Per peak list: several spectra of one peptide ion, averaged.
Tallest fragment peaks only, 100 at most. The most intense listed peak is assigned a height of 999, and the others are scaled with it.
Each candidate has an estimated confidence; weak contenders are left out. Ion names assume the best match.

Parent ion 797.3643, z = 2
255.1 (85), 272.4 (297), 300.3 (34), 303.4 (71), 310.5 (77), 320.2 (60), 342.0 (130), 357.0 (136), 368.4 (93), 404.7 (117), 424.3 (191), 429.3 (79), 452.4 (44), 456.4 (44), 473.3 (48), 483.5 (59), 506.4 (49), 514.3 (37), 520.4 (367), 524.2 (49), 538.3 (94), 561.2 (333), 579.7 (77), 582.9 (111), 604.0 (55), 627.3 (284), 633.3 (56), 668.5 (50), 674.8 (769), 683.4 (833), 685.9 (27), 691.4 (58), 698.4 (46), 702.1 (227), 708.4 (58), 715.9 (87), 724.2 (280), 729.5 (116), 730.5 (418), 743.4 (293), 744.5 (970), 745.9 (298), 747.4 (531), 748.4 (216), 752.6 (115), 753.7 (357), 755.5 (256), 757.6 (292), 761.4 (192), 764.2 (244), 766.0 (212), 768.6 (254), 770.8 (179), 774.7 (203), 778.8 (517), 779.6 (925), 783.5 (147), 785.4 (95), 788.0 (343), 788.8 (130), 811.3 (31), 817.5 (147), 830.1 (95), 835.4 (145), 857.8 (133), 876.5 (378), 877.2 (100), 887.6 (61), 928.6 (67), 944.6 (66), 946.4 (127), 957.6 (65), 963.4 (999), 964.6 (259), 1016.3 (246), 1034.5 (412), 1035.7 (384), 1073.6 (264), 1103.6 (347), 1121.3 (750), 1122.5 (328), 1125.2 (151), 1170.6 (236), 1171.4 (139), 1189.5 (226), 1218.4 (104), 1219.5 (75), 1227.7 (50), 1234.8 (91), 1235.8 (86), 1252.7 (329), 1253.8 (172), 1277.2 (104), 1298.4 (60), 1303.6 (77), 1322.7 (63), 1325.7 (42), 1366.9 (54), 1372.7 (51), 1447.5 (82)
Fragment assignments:
342.0 b(3)
424.3 y(4)
473.3 b(4)
561.2 y(5)
683.4 y(13)(2+)
747.4 y(7)
748.4 y(7)+i
788.0 p-H2O(2+)
876.5 y(8)
946.4 y(9)-NH3
963.4 y(9)
964.6 y(9)+i
1034.5 y(10)
1121.3 y(11)
1122.5 y(11)+i
1170.6 b(11)
1171.4 b(11)+i
1227.7 b(12)
1252.7 y(12)
1253.8 y(12)+i
1447.5 b(14)
Likeliest peptide: VEIMSASEGEHGGYK
Certainty: near certain
Molecular formula: C67H104N18O25S; Cleavages seen: 11 of 14; Protein: Peptide chain release factor RF1 (prfA, P0A7I0); Organism: Escherichia coli

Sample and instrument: Source organism: Escherichia coli. Precursors were fragmented using CID. Fragment m/z values are accurate only to about 0.5.